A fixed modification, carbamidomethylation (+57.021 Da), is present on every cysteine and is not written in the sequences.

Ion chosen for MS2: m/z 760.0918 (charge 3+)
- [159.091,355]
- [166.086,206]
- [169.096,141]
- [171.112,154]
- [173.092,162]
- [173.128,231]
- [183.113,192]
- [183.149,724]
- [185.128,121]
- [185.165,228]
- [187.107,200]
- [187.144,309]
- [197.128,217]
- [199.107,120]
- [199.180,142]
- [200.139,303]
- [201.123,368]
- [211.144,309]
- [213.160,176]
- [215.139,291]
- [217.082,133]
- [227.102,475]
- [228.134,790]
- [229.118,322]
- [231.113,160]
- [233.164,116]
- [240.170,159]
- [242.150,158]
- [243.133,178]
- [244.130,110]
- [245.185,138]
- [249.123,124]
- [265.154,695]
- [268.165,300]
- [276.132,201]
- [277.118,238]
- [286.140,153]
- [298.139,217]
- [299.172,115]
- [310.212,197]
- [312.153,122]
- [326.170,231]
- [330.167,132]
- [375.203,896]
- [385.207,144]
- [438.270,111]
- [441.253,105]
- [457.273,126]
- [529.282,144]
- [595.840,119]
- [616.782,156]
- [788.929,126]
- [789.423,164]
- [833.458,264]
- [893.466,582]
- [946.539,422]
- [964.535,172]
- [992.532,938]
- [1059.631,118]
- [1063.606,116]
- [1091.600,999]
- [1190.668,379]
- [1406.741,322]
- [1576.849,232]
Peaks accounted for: 265.154 is y2 +FV | 197.128 is b2 +VP | 992.532 is b9 | 1091.600 is b10 +V | 1190.668 is b11 +V | 595.840 is b11(2+) | 1406.741 is b13 +SE | 1576.849 is b15 +LG | 788.929 is b15(2+) | 375.203 is y3-H2O | 964.535 is a9 | 1063.606 is a10 | 268.165 is internal-LGP | 310.212 is internal-PIV | 312.153 is internal-SEL-H2O | 330.167 is internal-SEL | 438.270 is internal-PIVQ | 789.423 is b15(2+) isotope
Peptide: VPFIHVGNQVVSELGPIVQFV (strong, 90%)
Backbone bonds with an ion: 7 of 20 | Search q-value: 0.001 | Source protein: Metaxin-2 (Mtx2, O88441) | Organism: Mus musculus | Stretches of unproven order: V1-P2, F3-Q9, S12-E13, L14-G15, P16-Q19, F20-V21

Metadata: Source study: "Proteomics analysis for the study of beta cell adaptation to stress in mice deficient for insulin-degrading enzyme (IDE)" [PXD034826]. Biological source: Mus musculus. Conditions of this sample: strain: NOD; material: pancreatic islets. Protease: trypsin. The measurements were made on timsTOF. The peak lists were processed by MaxQuant, which moves fragments of known charge to their 1+ m/z.